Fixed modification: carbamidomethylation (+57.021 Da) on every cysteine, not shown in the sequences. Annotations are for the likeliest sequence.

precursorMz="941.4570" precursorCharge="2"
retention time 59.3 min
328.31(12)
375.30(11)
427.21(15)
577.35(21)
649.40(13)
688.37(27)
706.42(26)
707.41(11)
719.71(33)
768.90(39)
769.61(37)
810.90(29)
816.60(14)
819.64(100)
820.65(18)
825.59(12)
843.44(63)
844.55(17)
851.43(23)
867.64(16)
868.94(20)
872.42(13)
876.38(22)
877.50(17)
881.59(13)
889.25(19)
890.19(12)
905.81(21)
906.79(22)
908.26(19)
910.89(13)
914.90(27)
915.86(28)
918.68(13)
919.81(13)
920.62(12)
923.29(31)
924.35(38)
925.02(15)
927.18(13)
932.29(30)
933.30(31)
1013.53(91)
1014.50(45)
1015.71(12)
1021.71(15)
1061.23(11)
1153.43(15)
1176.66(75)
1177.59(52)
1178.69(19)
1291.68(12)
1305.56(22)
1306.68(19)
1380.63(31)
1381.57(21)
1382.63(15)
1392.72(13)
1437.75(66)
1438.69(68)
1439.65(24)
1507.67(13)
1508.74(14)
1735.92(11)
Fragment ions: 328.31 b3-H2O, 375.30 y3, 427.21 b4-H2O, 577.35 y5, 688.37 b7-H2O or y6-H2O, 706.42 y6 or b7, 719.71 y13^2+, 768.90 y14^2+, 819.64 y15^2+, 843.44 y7, 844.55 y7 isotope, 851.43 b8-H2O, 1013.53 y9, 1014.50 y9 isotope, 1176.66 y10 or b11, 1380.63 y12, 1381.57 y12 isotope, 1392.72 b13, 1437.75 y13, 1438.69 y13 isotope, 1507.67 b14, 1508.74 b14 isotope, 1735.92 b16
Call: MLTVGGFYGLHESDLDK [high, 99%]
PTMs: none
Formula: C84H128N20O27S
Theoretical neutral mass: 1880.8978 Da
Precursor mass error: +0.8 ppm
Share of listed intensity explained: 51%
Backbone bonds with an ion: 10 of 16

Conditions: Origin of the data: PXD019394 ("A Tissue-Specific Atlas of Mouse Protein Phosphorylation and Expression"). Sampled organism(s): Mus musculus. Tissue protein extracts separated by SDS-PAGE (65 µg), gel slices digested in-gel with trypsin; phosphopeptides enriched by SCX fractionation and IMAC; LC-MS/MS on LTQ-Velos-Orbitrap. Sample details: run type: fraction series; material: brain; extract: whole proteome, in-gel tryptic digest; fraction: 5. The protease used was trypsin. Fragmented using CID. Expect fragment mass errors of up to 0.5 m/z.